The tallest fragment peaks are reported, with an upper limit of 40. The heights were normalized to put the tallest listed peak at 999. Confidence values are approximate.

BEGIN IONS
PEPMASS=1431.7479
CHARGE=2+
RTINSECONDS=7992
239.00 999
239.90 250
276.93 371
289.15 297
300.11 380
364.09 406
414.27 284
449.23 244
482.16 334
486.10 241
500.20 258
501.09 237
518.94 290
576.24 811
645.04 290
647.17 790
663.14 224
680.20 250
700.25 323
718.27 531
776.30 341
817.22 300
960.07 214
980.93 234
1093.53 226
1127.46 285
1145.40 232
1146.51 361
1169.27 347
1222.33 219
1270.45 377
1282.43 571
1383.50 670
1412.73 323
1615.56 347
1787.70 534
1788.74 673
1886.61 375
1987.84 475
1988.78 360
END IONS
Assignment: LSM(+15.99)ESVLVTVTATMTHGSALVAAGTEAAK (0.99)
Chemical formula: C121H208N32O43S2
Error: +10.4 ppm
Explained intensity: 57%
Bonds covered: 15 of 28
Protein match: Uncharacterized protein ORF123 (ORF123, F1D1E6)
Precursor neutral mass: 2861.481 Da
Residues whose order the peaks leave open: L1-V6, T11-A12, T13-M14, G17-L20, T25-E26, A27-K29
Fragment annotation: {"289.15": "y3", "449.23": "a4", "518.94": "y5", "576.24": "y6", "645.04": "b6-H2O", "647.17": "y7", "663.14": "b6", "718.27": "y8", "776.30": "b7", "817.22": "y9", "1127.46": "y13-H2O", "1145.40": "y13", "1282.43": "y14", "1383.50": "y15", "1615.56": "y17", "1787.70": "y19", "1788.74": "y19 M+1", "1886.61": "y20", "1987.84": "y21", "1988.78": "y21 M+1"}

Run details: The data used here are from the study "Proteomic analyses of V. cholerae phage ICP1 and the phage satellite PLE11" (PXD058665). Species listed for the study: Vibrio cholerae O1 biovar El Tor str. N16961 and Vibrio phage ICP1_2006_E. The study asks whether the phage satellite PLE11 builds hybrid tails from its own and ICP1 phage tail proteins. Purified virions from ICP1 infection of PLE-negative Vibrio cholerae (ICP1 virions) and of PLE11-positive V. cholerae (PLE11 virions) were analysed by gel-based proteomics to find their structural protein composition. Conditions of this sample: strain: ICP1_2006_Dha_E deltaCRISPR deltacas2-3; material: purified ICP1 virions; genotype: PLE-negative host; treatment: infection with ICP1_2006_Dha_E deltaCRISPR deltacas2-3 at MOI 2.5. The proteins had been digested by trypsin. Fragmentation was carried out by HCD, with Orbitrap Fusion Lumos as the instrument. Fragment masses are of low resolution, good to about 0.5 m/z.